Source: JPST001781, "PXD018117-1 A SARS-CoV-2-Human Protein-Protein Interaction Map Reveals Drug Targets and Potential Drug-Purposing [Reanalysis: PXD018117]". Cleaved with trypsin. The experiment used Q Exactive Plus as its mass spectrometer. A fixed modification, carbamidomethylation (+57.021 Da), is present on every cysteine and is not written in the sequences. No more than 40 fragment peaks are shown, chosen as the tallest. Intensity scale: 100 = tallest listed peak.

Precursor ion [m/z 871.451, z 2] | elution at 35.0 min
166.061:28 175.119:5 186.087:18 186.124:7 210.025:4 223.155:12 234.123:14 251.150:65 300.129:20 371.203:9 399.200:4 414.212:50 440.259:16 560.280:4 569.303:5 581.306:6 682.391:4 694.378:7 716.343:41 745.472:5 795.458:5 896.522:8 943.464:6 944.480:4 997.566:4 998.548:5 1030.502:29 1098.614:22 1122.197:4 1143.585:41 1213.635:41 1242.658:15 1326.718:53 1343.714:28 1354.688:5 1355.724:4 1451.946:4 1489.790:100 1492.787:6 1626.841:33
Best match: GQNVTVISNLPEDDIK - 0.99
PTMs: none; Monoisotopic mass: 1740.8894 Da; Bond coverage: 8 of 15; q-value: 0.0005; Order not fixed by the main ion series: G1-Q2, N9-L10, P11-K16
Interpreted peaks: 1143.585 = y10; 716.343 = y6; 1030.502 = y9; 1343.714 = y12; 300.129 = b3; 186.087 = b2; 1242.658 = y11; 371.203 = a4; 694.378 = b7-H2O; 581.306 = b6-H2O; 943.464 = y8; 399.200 = b4